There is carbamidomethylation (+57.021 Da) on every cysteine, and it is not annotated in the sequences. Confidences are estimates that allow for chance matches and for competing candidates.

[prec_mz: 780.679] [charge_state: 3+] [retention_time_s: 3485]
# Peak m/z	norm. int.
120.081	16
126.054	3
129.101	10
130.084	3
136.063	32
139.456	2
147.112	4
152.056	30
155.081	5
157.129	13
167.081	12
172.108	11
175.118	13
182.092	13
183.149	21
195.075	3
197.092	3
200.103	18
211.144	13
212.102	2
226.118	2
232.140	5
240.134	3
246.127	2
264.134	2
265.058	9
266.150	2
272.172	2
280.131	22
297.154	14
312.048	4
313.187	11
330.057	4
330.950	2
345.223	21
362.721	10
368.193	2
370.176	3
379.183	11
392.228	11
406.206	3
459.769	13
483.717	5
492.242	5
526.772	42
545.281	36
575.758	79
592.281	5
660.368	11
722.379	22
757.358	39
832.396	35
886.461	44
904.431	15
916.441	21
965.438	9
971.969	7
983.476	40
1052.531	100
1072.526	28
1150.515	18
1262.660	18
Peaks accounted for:
- y6+, 757.358
- y4+, 545.281
- y15-H3PO4++, 832.396
- y9+, 1072.526
- imm(F), 120.081
- y7+, 904.431
- y1+, 175.118
- b3+, 313.187
- y6++, 379.183
- y17-H3PO4++, 965.438
- y6-H2O++, 370.176
Interpretation: IAQVS[+79.9663]PGPRDS[+79.9663]PAFPDSPWR
Posterior probability: 90%
Bond coverage: 6 of 19 | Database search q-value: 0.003 | Protein match: Inner centromere protein (INCENP, Q9NQS7) | Taxon: Homo sapiens | Observed mass: 2339.015 Da

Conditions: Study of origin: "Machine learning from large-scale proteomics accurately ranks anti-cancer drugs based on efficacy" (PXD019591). The sample derives from Homo sapiens. The digest was prepared with trypsin. Instrument: Q Exactive Plus.